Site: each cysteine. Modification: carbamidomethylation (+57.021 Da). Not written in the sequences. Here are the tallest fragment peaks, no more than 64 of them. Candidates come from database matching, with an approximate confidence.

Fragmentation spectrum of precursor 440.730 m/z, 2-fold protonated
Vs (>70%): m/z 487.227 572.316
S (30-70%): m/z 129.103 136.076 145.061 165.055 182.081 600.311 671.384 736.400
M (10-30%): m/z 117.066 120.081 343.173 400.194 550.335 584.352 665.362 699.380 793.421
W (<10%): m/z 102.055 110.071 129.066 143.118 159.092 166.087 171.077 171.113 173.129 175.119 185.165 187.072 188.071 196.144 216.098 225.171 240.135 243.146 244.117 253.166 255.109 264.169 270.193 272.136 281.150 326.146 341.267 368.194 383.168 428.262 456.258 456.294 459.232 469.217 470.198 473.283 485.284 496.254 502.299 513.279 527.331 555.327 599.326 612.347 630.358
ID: SGADRIVY
Probability correct: 0.99
Theoretical neutral mass: 879.4450 Da | Matched intensity: 67% | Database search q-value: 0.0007 | Source protein: Decapping nuclease (CELE_F07H5.10, Q19174) | Protein positions: 247-254 | Precursor neutral mass: 879.445 Da | Order not fixed by the main ion series: none
Identified fragments: y1 182.08 | y2 281.15 | y4 550.34 | y5 665.36 | y6 736.40 | y7 793.42 | b2 145.06 | b3 216.10 | b5 487.23 | b5 2+ 244.12 | b6 600.31 | b7 699.38 | b5-H2O 469.22 | b5-NH3 470.20 | a2 117.07 | a5 459.23 | a6 572.32 | a7 671.38 | internal GA 129.07 | internal AD 187.07 | internal RI 270.19 | internal DR 272.14 | internal ADR 343.17 | internal GADR 400.19 | internal ADRI 456.26 | Imm-Y 136.08

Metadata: Taxon: Caenorhabditis elegans. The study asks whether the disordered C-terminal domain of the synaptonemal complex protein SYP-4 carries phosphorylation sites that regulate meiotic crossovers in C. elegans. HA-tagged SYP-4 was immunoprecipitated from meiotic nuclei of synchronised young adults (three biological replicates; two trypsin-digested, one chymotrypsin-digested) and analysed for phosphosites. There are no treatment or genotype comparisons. Conditions of this sample: strain: syp-4::ha(ie29); gfp::cosa-1(meIs8); genotype: HA-tagged SYP-4, GFP-tagged COSA-1; material: meiotic nuclei from germline; time: young adult (48 hours after L1); medium: peptone-enriched nematode growth medium with E. coli OP50; treatment: bait: anti-HA antibody (SYP-4::HA); extract: anti-HA immunoprecipitation, in-gel digestion. Enzymatic digestion was performed using chymotrypsin.